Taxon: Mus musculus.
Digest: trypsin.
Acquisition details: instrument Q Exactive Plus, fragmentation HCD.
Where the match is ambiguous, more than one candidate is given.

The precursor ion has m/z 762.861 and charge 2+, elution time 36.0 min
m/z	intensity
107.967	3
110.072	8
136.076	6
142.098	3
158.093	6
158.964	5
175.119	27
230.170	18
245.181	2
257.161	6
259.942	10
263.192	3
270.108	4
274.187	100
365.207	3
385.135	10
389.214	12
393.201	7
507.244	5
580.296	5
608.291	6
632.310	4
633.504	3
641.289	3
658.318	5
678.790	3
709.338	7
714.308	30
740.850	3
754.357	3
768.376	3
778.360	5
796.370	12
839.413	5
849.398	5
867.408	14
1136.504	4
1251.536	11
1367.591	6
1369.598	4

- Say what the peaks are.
  175.119,y(1)
274.187,y(2)
389.214,y(3)
658.318,y(6)
393.201,b(1)
507.244,b(2)
608.291,b(3)
709.338,b(4)
796.370,b(5)
867.408,b(6)
1136.504,b(9)
1251.536,b(10)
158.093,y(1)-NH3
257.161,y(2)-NH3
641.289,y(6)-NH3
778.360,b(5)-H2O
849.398,b(6)-H2O
365.207,a(1)
580.296,a(3)
768.376,a(5)
839.413,a(6)
270.108,int. PGD
385.135,int. PGDD
230.170,intact tag

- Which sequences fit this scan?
  (tmt)-M(diox)NTTSAPGDDVR (90%)

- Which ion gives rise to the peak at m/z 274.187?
  m/z 274.187 is due to y(2), that is, the last 2 residues (VR), charge 1+.

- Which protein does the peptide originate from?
  Dedicator of cytokinesis protein 2 (Dock2, Q8C3J5), residues 1387 to 1398.